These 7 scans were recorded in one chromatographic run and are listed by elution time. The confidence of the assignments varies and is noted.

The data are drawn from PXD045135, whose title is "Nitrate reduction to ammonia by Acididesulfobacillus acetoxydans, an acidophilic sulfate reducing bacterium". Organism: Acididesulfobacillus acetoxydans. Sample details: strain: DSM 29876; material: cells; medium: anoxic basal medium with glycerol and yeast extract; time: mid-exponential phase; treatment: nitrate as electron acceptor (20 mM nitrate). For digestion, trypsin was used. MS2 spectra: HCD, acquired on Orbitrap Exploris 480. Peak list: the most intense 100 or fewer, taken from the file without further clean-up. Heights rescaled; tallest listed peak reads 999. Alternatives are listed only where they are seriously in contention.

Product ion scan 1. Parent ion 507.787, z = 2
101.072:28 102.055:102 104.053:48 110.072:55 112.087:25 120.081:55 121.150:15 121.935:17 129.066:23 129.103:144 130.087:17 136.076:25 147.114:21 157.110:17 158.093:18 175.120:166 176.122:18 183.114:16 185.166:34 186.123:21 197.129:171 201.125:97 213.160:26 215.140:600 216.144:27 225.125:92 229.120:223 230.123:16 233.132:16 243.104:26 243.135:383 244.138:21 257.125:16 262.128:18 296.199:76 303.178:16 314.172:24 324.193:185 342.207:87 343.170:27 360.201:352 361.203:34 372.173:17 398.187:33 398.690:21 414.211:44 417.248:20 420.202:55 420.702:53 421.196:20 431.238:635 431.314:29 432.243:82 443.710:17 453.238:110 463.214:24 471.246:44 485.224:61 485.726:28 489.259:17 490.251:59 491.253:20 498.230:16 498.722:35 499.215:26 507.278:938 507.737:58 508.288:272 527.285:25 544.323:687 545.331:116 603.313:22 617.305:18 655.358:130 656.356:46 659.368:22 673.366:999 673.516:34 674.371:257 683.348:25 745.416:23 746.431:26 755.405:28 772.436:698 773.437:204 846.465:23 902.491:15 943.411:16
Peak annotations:
ion	m/z
y1	175.12
y2	303.18
y3	360.20
y4	431.24
y5	544.32
y6	673.37
y7	772.44
b2	243.14
b3	342.21
b4	471.25
y1-H2O	157.11
y1-NH3	158.09
y3-NH3	343.17
y4-NH3	414.21
y7-NH3	755.41
b2-H2O	225.13
b3-H2O	324.19
b4-H2O	453.24
a1	102.06
a2	215.14
internal AG	129.07
internal LV-CO	185.17
internal VE-CO	201.13
internal LV	213.16
internal VE	229.12
internal AGQ	257.13
internal ELA	314.17
immonium Q	101.07
immonium R-NH3	112.09
y1 isotope	176.12
a2 isotope	216.14
internal VE isotope	230.12
b2 isotope	244.14
y3 isotope	361.20
y4 isotope	432.24
y5 isotope	545.33
y6 isotope	674.37
y7 isotope	773.44
Best candidate: ELVELAGQR
Est. probability: 99%
Also possible: none found

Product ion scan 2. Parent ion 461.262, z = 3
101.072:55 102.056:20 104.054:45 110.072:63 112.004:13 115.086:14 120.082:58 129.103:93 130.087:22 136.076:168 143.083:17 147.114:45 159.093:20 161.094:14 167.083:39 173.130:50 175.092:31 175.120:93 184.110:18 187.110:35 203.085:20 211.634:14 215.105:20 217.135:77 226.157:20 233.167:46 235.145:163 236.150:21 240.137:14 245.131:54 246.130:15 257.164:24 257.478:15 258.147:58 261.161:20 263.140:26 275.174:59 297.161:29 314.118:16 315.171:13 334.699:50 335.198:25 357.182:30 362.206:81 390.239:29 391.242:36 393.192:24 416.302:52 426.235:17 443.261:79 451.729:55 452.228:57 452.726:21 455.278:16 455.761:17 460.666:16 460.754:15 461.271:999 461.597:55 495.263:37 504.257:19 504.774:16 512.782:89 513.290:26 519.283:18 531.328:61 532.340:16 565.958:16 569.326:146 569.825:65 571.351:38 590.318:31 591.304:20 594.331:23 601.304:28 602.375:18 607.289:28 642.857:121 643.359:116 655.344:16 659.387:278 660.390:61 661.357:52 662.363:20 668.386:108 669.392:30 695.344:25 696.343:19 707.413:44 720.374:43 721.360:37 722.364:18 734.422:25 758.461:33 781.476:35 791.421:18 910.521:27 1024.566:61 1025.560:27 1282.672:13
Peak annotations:
ion	m/z
y1	175.12
y3	416.30
y4	531.33
y5	668.39
y5^2+	334.70
y6	781.48
y6^2+	391.24
y7	910.52
y7^2+	455.76
y8	1024.57
y8^2+	512.78
y9^2+	569.33
y10^2+	642.86
b2	245.13
b5	601.30
b7^2+	426.24
y4-H2O^2+	257.16
a2	217.14
internal INE	357.18
immonium E	102.06
immonium H	110.07
immonium F	120.08
y5^2+ isotope	335.20
y9^2+ isotope	569.83
y10^2+ isotope	643.36
y5 isotope	669.39
Best candidate: PFINEIHDKIR
Est. probability: 99%
Also possible: none found

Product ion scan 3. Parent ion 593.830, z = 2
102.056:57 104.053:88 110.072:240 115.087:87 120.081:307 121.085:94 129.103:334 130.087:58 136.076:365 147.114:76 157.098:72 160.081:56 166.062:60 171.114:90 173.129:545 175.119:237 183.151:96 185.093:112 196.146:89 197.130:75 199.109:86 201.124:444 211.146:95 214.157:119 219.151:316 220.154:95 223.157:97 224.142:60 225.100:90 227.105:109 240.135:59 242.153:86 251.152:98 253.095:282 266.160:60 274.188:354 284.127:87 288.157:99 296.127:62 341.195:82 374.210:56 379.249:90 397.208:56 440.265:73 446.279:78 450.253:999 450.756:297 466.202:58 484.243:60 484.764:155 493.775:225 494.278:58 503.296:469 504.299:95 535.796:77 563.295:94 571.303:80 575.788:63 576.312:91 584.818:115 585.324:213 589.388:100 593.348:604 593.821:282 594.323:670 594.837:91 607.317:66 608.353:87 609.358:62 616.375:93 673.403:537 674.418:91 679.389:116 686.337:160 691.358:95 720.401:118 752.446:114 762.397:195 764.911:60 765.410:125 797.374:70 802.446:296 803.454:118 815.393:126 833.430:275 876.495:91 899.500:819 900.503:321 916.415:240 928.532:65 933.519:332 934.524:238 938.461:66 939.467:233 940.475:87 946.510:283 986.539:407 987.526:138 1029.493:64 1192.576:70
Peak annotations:
ion	m/z
y1	175.12
y4	446.28
y5	503.30
y6	616.38
y7	673.40
y8	802.45
y9	899.50
y9^2+	450.25
y10	986.54
y10^2+	493.78
b2	201.12
b3	288.16
y10-H2O^2+	484.76
a2	173.13
precursor-H2O^2+	584.82
internal PEG	284.13
internal PEGI	397.21
immonium E	102.06
y9^2+ isotope	450.76
y10^2+ isotope	494.28
y5 isotope	504.30
y8 isotope	803.45
y9 isotope	900.50
Best candidate: SLSPEGIGTGLR
Est. probability: 99%
Also possible: none found
Probable second peptide in the scan: KHIPIYLTEDMVGHK/3 at m/z 594.32, with y1 147.11, y3 341.20, b3 379.25, y4 440.27, y5 571.30, b5 589.39, y6 686.34, b6 752.45, y10 1192.58

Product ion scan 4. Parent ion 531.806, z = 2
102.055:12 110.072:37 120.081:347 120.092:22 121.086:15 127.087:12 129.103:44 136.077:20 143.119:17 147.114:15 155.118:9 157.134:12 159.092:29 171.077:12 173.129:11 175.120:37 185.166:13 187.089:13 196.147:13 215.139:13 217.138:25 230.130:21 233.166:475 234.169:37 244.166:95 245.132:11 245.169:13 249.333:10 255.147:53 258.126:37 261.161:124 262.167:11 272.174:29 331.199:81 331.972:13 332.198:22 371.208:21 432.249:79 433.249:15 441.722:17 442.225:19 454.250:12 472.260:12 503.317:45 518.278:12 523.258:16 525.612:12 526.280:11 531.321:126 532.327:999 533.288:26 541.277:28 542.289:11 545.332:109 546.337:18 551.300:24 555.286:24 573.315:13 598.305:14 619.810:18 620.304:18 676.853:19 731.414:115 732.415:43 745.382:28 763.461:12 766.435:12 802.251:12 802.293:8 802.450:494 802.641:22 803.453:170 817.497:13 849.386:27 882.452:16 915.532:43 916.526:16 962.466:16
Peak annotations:
ion	m/z
y1	147.11
y2	244.17
y3	331.20
y4	432.25
y5	545.33
y6	731.41
y7	802.45
y8	915.53
b2	261.16
b3	332.20
b4	518.28
y1-H2O	129.10
a2	233.17
internal LT	215.14
internal AW-CO	230.13
internal AW	258.13
internal IAW	371.21
internal AWLT	472.26
immonium F	120.08
immonium W	159.09
immonium F isotope	121.09
a2 isotope	234.17
y2 isotope	245.17
b2 isotope	262.17
y4 isotope	433.25
y5 isotope	546.34
y6 isotope	732.42
y7 isotope	803.45
Best candidate: FIAWLTSPK
Est. probability: 99%
Also possible: none found

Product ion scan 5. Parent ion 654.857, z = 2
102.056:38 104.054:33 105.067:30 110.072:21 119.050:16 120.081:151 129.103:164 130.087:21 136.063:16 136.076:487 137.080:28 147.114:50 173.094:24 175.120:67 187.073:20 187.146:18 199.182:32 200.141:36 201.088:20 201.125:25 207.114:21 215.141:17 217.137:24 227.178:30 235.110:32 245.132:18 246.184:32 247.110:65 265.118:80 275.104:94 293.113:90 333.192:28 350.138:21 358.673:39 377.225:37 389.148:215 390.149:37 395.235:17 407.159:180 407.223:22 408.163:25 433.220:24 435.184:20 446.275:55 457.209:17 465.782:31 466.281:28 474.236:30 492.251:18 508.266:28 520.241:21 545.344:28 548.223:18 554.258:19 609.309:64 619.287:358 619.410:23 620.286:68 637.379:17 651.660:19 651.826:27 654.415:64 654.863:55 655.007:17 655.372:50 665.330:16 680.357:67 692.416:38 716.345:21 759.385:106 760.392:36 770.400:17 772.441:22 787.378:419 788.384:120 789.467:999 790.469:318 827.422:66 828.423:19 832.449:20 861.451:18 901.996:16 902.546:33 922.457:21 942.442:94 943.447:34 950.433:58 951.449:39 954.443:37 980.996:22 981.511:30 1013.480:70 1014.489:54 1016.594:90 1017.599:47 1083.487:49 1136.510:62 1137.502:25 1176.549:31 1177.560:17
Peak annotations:
ion	m/z
y1	175.12
y3	333.19
y4	446.28
y5	545.34
y6	692.42
y7	789.47
y7^2+	395.24
y8	902.55
y9	1016.59
b2	293.11
b3	407.16
b4	520.24
y7-NH3	772.44
b2-H2O	275.10
b3-H2O	389.15
a1	102.06
a2	265.12
a4	492.25
internal LT-CO	187.15
internal LT	215.14
internal PF	245.13
immonium F	120.08
immonium Y	136.08
immonium Y isotope	137.08
b3-H2O isotope	390.15
b3 isotope	408.16
y7 isotope	790.47
y9 isotope	1017.60
Best candidate: EYNIPFVLTGR
Est. probability: 99%
Also possible: none found
Probable second peptide in the scan: RFEADPAYADFATMMVK/3 at m/z 654.98, with y1 147.11, y2 246.18, y3 377.23, b3 433.22, y4 508.27, y5 609.31, b5 619.29, b6 716.35, b7 787.38, y7 827.42, y8 942.44, y9 1013.48, b10 1136.51, y10 1176.55

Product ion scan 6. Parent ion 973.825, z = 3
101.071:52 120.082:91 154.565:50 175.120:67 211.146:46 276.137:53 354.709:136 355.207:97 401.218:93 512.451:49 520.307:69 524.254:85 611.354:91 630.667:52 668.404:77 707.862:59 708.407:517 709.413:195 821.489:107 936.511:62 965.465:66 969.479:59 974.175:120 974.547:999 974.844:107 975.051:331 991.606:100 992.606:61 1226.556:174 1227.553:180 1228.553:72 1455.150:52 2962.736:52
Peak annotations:
ion	m/z
y1	175.12
y3	401.22
y5	611.35
y6	708.41
y6^2+	354.71
y7	821.49
y9	991.61
b5	524.25
b11	1226.56
internal LP	211.15
internal FQ	276.14
immonium Q	101.07
immonium F	120.08
y6^2+ isotope	355.21
y6 isotope	709.41
y9 isotope	992.61
b11 isotope	1227.55
b11 2nd isotope	1228.55
Best candidate: HLEGSPSQDFQPMNVNFGLLPPLPER
Est. probability: 90%
Also possible: none found

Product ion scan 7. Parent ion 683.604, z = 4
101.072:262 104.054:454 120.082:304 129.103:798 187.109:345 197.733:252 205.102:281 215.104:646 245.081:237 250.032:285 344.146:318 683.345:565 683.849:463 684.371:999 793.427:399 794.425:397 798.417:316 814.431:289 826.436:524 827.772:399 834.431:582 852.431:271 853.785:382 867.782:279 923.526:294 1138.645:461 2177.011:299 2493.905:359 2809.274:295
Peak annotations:
ion	m/z
y8	923.53
y11	1138.65
b2	215.10
b3	344.15
y1-H2O	129.10
a2	187.11
immonium M	104.05
immonium F	120.08
Best candidate: VDEAYNFVRDLAAEGGTMLFVGTKK
Est. probability: 60%
Also possible: none found